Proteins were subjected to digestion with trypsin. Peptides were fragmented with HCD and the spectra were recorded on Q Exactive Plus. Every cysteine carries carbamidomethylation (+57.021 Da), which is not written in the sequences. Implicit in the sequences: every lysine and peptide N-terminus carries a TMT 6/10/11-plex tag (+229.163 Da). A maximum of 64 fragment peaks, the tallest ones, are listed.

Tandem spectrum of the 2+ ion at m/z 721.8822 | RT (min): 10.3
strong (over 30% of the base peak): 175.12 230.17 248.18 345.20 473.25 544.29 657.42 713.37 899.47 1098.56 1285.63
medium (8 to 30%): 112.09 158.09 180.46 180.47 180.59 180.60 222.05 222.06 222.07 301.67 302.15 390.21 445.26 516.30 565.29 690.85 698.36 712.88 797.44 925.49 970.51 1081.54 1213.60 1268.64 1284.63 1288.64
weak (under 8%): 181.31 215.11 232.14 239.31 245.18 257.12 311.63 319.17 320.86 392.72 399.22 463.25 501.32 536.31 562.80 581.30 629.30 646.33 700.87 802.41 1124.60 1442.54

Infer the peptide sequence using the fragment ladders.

The precursor ion (m/z 721.8822, charge 2+) has a neutral mass of 1441.750 Da.

Start at 19.018 (water plus a proton) and follow the y series from the C-terminus:
y1 175.12: +156.10 = R
y2 232.14: +57.02 = G
y3 319.17: +87.03 = S
y4 390.21: +71.04 = A
y6 646.33: +256.12 = perhaps Q + Q
y8 802.41: +156.08 = maybe G + V; order not shown
y9 899.47: +97.06 = P
y10 970.51: +71.04 = A
y11 1098.56: +128.05 = Q
Step from the last y ion to MH+: 344.20 = D with the terminal +229.16

b series (read from the N-terminus; start 1.007, a proton):
b1 345.20: +344.19 = D with the terminal +229.16
b2 473.25: +128.05 = Q
b3 544.29: +71.04 = A
b5 698.36: +154.07 = maybe G + P; order not shown
b6 797.44: +99.08 = V
b7 925.49: +128.05 = Q
b9 1124.60: +199.11 = maybe A + Q; order not shown
b11 1268.64: +144.04 = maybe G + S; order not shown
Mass difference, last b ion to MH+ minus H2O: 156.11 = R

Given the precursor mass, the b ion at 698.36 and the y ion at 802.41 break bonds that are 57.01 apart: G
Given the precursor mass, the b ion at 925.49 and the y ion at 390.21 break bonds that are 128.06 apart: Q

Peptide match DQAPGVQQASGR; calc. mass 1441.748 Da.

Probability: 99%
Assignments:
y1	175.12
y2	232.14
y3	319.17
y4	390.21
y6	646.33
y8	802.41
y9	899.47
y10	970.51
y11	1098.56
b1	345.20
b2	473.25
b3	544.29
b5	698.36
b6	797.44
b7	925.49
b9	1124.60
b11	1268.64
y1-NH3	158.09
y2-NH3	215.11
y3-NH3	302.15
y6-NH3	629.30
y11-NH3	1081.54
a2	445.26
a3	516.30
precursor-H2O²⁺	712.88
precursor-NH3²⁺	713.37
internal QQ	257.12
internal PGVQQA	581.30
R-NH3 immonium	112.09
cleaved tag	230.17